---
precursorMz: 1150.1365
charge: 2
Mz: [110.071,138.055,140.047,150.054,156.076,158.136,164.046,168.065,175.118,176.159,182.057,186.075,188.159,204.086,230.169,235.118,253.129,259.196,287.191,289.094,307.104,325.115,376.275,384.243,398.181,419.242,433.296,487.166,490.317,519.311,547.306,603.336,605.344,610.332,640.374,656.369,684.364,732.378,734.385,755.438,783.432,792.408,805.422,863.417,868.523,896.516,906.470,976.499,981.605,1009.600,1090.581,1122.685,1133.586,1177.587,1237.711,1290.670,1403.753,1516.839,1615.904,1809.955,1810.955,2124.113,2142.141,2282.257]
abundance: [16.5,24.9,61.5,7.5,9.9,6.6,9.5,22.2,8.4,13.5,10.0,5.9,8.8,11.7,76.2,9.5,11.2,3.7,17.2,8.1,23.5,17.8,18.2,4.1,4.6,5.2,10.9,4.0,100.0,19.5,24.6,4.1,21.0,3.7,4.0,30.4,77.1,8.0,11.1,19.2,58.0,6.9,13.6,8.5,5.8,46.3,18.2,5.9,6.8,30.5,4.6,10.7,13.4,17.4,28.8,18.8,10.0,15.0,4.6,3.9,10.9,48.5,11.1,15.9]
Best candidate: [TMT6plex]-GPYHVLIIDGVTAEDGGK[TMT6plex]
P(correct): 99%
Chemical formula: C98[13C]8H169N23[15N]2O31 | Calculated monoisotopic mass: 2298.2625 Da | Precursor mass error: -1.8 ppm | Explained intensity: 64% | Cleavages seen: 16 of 17 | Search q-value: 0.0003 | Species: Nematostella vectensis | Measured neutral mass: 2298.258 Da | Order not fixed by the main ion series: G10-V11
Peaks accounted for: 376.275 y1+, 433.296 y2+, 490.317 y3+, 605.344 y4+, 734.385 y5+, 805.422 y6+, 906.470 y7+, 1177.587 y10+, 1290.670 y11+, 1403.753 y12+, 1516.839 y13+, 1615.904 y14+, 287.191 b1+, 384.243 b2+, 547.306 b3+, 684.364 b4+, 783.432 b5+, 896.516 b6+, 1009.600 b7+, 1122.685 b8+, 1237.711 b9+, 1809.955 b15+, 259.196 a1+, 519.311 a3+, 656.369 a4+, 755.438 a5+, 868.523 a6+, 981.605 a7+, 398.181 internal-PYH, 610.332 internal-PYHVL, 110.071 immonium H, 230.169 intact tag

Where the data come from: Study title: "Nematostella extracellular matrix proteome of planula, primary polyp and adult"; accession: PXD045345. Source species: Nematostella vectensis. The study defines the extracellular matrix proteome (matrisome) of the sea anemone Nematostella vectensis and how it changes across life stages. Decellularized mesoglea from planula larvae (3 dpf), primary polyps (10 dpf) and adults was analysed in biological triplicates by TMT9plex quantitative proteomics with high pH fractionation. Sample details: material: decellularized mesoglea (extracellular matrix). Protease: trypsin. Instrument of acquisition: Q Exactive.